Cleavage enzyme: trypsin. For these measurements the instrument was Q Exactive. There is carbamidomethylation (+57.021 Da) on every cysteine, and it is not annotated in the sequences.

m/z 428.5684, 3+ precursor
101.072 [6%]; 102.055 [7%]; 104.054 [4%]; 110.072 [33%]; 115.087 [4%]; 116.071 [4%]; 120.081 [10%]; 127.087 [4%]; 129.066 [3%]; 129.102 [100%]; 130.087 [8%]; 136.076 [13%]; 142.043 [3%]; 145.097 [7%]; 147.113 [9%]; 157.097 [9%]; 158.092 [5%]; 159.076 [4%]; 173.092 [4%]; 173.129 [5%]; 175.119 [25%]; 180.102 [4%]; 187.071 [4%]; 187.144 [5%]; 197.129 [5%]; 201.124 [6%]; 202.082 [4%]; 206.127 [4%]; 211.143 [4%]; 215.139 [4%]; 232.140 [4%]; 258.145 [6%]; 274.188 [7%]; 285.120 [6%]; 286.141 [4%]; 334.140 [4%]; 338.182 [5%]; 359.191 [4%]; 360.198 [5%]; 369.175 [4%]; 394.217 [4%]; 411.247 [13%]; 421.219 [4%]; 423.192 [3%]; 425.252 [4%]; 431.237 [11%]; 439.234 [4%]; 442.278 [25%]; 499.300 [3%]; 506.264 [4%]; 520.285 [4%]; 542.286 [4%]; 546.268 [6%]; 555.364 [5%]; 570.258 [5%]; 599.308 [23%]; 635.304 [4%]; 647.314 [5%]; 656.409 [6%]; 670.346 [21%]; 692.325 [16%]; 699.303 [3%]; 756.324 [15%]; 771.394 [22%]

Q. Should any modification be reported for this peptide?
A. Modifications to report: none.

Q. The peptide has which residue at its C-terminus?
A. R, that is, arginine.

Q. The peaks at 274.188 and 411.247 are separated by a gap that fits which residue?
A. A residue mass of 137.059, that of histidine (H), matches the observed gap of 137.059.

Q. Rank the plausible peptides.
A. VKGDITAGMHVR
Reliability: 0.98

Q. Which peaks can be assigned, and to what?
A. {"104.054": "imm M", "110.072": "imm H", "158.092": "y1-NH3", "175.119": "y1", "206.127": "y3²⁺", "211.143": "b2-NH3", "274.188": "y2", "286.141": "internal GDI", "394.217": "y3-NH3", "411.247": "y3", "542.286": "y4", "599.308": "y5", "670.346": "y6", "771.394": "y7"}

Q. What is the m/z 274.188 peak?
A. The signal at m/z 274.188 is annotated y2: the last 2 residues (VR), charge 1+.

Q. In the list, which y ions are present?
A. y1, y2, y3, y4, y5, y6 and y7.